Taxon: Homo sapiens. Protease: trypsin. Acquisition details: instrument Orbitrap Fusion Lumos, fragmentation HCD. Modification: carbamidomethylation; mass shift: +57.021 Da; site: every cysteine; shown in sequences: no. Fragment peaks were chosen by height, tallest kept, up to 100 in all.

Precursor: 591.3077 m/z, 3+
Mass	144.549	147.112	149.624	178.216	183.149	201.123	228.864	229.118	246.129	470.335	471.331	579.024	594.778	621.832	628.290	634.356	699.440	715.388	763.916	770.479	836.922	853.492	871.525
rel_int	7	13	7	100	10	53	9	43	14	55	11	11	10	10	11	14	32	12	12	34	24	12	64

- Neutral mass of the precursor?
  1770.901 Da. Working: subtract the proton mass 1.00728 from the m/z, then multiply by 3.

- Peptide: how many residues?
  The peptide has 15 residues.

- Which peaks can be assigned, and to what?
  {"147.112": "y1 +K", "470.335": "y4 +PLL", "699.440": "y6 +TQ", "770.479": "y7 +A", "871.525": "y8 +T", "836.922": "y14(2+)", "229.118": "b2 +VE", "634.356": "y11-H2O(2+)", "201.123": "a2"}

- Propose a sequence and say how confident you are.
  VEEEDGK[GG]TATQPLLK
Confidence: confident, 99%